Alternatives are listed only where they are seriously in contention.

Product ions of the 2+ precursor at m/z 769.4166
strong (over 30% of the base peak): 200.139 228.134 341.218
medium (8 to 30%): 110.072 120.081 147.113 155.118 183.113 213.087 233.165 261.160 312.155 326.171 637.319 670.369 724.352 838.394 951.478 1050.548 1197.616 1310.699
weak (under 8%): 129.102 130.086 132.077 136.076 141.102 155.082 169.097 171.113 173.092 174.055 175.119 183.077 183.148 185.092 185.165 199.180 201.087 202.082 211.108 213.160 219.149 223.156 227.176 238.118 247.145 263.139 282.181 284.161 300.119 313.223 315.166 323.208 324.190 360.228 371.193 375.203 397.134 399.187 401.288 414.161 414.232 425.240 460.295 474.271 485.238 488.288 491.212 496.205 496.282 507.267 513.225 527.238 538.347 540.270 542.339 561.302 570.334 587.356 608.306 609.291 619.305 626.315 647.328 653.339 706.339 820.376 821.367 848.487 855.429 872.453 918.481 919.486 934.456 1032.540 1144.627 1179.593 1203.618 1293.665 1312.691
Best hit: unassigned
Measured neutral mass: 1536.819 Da

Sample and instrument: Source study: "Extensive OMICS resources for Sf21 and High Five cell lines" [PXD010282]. Species in the dataset: Spodoptera frugiperda and Trichoplusia ni. Sample conditions: strain: Sf21; material: cells; extract: tryptic peptides, high pH reversed-phase prefractionated; method: MaxQuant Andromeda peak list, HCD FTMS. Cleavage enzyme: trypsin. Multiply charged fragments may be listed at their singly charged m/z, since the data were charge-deconvoluted.